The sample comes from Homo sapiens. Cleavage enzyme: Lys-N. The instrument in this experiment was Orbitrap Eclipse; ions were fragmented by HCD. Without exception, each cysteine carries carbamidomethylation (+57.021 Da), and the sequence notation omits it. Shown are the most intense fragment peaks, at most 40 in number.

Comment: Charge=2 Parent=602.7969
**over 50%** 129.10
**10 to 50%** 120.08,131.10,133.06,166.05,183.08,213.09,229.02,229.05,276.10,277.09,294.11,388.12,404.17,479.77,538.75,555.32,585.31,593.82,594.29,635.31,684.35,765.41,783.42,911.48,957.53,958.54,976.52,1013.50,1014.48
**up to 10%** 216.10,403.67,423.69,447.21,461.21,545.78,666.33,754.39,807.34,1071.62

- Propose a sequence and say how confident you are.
  * KPDTIEVQQM[+15.9949]	confident

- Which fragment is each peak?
  166.05: y1, 783.42: b7, 277.09: y2-NH3, 684.35: b6, 276.10: y2-H2O, 911.48: b8, 294.11: y2, 555.32: b5, 765.41: b7-H2O, 594.29: prec-NH3++